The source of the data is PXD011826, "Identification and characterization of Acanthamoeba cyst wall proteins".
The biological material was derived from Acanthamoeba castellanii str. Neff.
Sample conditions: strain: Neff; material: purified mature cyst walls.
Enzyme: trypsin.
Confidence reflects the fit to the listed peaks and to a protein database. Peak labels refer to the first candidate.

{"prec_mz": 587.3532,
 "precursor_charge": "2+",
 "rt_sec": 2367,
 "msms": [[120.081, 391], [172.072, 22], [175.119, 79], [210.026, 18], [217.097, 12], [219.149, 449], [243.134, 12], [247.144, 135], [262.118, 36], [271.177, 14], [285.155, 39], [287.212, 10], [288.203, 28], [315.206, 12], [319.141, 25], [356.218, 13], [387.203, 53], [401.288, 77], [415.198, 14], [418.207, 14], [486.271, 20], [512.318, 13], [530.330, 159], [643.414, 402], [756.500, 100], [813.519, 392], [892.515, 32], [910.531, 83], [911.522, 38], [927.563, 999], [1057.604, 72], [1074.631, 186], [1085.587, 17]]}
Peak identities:
927.563,y8
219.149,a2
643.414,y5
813.519,y7
120.081,imm(F)
1074.631,y9
530.330,y4
247.144,b2
756.500,y6
910.531,y8-NH3
175.119,y1
401.288,y3
1057.604,y9-NH3
285.155,int NGL
262.118,int FN
288.203,y2
319.141,int FNG
172.072,int NG
271.177,y2-NH3
418.207,b4
512.318,y4-H2O
356.218,int LLE
243.134,int LE
Potential peptides:
#1 VFNGLLELLR (confidence 99%)
Modifications: none
Formula: C55H92N14O14
Calculated monoisotopic mass: 1172.6917 Da
Bond coverage: 9 of 9
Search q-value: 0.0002
Taxon: Acanthamoeba castellanii
Observed mass: 1172.692 Da